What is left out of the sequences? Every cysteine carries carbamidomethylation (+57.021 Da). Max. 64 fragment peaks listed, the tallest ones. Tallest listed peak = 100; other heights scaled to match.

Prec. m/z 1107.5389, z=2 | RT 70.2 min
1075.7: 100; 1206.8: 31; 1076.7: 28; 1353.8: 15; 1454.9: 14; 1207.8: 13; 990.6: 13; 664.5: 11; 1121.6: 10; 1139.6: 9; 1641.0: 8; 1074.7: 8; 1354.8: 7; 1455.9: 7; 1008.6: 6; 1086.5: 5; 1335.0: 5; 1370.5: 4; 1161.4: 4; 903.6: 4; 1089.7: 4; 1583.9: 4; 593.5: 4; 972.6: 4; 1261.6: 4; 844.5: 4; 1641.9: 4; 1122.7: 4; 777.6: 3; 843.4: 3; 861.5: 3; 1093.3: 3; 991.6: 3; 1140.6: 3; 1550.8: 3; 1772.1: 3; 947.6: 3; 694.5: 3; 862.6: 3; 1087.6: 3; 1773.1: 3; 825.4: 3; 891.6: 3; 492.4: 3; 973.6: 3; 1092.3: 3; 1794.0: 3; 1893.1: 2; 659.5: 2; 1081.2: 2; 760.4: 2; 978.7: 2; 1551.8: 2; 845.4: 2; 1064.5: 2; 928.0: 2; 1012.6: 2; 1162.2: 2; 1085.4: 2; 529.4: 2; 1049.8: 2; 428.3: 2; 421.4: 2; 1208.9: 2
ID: GASVQMGETFMPSNIATAVFR
Confidence: high, 99%
Not ruled out: none found
Modifications: none
Chemical formula: C96H152N26O30S2
Share of listed intensity explained: 76%
Protein match: Superoxide dismutase, putative (Tb06.4F7.290, Q586A1)
Species: Trypanosoma brucei
Observed mass: 2213.063 Da
Peaks accounted for:
421.4 → y3
492.4 → y4
593.5 → y5
664.5 → y6
760.4 → b8
777.6 → y7
843.4 → b9-H2O
844.5 → b9-NH3
845.4 → b9-NH3 iso1
861.5 → b9
891.6 → y8
978.7 → y9
990.6 → b10-H2O
1008.6 → b10
1075.7 → y10
1076.7 → y10 iso1
1121.6 → b11-H2O
1139.6 → b11
1140.6 → b11 iso1
1206.8 → y11
1207.8 → y11 iso1
1353.8 → y12
1354.8 → y12 iso1
1454.9 → y13
1455.9 → y13 iso1
1550.8 → b15
1551.8 → b15 iso1
1583.9 → y14
1641.0 → y15
1641.9 → y15 iso1
1794.0 → b18
1893.1 → b19

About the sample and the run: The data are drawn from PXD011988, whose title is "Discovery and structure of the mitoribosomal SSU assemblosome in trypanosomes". Species of origin: Trypanosoma brucei brucei TREU927. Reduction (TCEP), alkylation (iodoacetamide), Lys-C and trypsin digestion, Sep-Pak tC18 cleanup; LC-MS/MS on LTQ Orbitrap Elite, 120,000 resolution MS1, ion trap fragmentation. Proteins were subjected to digestion with trypsin. Run on LTQ Orbitrap Elite. Fragments were measured at unit resolution, so match them within 0.5 m/z.